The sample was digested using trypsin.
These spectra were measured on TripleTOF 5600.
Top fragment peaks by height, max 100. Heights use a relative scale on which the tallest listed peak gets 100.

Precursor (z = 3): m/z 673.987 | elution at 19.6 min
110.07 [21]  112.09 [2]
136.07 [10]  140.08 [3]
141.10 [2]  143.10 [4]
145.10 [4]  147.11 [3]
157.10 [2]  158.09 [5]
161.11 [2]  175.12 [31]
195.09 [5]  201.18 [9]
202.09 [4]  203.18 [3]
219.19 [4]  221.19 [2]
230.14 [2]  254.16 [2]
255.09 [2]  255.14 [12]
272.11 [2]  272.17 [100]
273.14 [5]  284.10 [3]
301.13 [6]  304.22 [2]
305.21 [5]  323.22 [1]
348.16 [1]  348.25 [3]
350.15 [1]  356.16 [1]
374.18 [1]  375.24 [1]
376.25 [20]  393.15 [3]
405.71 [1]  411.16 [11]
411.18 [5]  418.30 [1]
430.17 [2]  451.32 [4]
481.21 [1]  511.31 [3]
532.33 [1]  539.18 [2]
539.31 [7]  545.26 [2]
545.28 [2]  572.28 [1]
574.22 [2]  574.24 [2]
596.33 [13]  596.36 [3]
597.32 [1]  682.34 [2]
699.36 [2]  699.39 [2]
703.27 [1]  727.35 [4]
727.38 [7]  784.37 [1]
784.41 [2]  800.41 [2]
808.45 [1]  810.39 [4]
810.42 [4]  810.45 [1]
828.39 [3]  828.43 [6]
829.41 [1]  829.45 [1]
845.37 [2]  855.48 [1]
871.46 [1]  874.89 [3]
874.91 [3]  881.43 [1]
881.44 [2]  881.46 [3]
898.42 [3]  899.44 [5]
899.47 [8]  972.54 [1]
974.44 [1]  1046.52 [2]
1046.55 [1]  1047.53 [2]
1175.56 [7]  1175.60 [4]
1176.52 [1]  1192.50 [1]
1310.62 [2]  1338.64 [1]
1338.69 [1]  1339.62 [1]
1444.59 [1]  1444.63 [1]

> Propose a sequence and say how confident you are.
[iTRAQ8plex]-AYGMTAFEYHGTDPR
Match confidence: 0.99
Runners-up: none found

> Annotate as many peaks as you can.
175.12 y1 +R; 272.17 y2 +P; 545.26 y5 +GTD; 273.14 y5++; 682.34 y6 +H; 974.44 y8 +EY; 376.25 b1 +[iTRAQ8plex]-A; 539.31 b2 +Y; 596.33 b3 +G; 727.38 b4 +M; 828.43 b5 +T; 899.47 b6 +A; 1046.52 b7 +F; 1175.56 b8 +E; 1338.64 b9 +Y; 874.89 b13++; 158.09 y1-NH3; 255.14 y2-NH3; 810.42 b5-H2O; 881.44 b6-H2O; 348.25 a1; 511.31 a2; 871.46 a6; 195.09 internal HG; 301.13 internal YH; 411.16 internal HGTD; 430.17 internal EYH; 110.07 H immonium; 112.09 R-NH3 immonium; 136.07 Y immonium; 305.21 tag ion

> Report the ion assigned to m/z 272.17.
At m/z 272.17 the ion is y2, which denotes the last 2 residues (PR), charge 1+.